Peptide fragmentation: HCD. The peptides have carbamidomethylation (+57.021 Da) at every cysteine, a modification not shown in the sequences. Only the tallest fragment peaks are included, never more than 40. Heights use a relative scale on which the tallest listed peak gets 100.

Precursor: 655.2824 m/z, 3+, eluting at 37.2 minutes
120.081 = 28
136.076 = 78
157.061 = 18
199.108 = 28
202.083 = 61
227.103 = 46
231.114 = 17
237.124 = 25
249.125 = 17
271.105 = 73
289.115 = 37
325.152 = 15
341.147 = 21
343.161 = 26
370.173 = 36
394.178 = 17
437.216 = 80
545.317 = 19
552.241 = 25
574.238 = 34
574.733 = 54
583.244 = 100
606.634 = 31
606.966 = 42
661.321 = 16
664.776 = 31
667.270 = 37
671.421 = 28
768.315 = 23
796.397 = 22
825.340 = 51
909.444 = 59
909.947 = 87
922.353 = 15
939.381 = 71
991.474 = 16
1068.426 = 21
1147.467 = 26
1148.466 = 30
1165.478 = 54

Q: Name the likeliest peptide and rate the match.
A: {"SNSVFTYPENGTDDFRD": "99%"}

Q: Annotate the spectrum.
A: 583.244 [y10²⁺], 437.216 [y3], 136.076 [Imm-Y], 271.105 [b3-H2O], 939.381 [y8], 202.083 [b2], 1165.478 [y10], 574.733 [y10-NH3²⁺], 825.340 [y7], 227.103 [int PE], 289.115 [b3], 667.270 [y5], 370.173 [b4-H2O], 574.238 [y10-H2O²⁺], 664.776 [y11²⁺], 1148.466 [y10-H2O iso1], 120.081 [Imm-F], 199.108 [int PE-CO], 1147.467 [y10-H2O], 552.241 [y4], 768.315 [y6], 1068.426 [y9], 341.147 [int PEN], 231.114 [int FT-H2O], 249.125 [int FT], 922.353 [y8-NH3]

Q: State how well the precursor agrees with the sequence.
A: Calculation gives m/z 655.2817, hence an error of +1.1 ppm.

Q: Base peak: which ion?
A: The ion y10²⁺ accounts for m/z 583.244: the last 10 residues (PENGTDDFRD), charge 2+.

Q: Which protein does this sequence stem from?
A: SH3 and cysteine-rich domain-containing protein (STAC, Q99469), residues 253 to 269.

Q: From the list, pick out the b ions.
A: b2 and b3.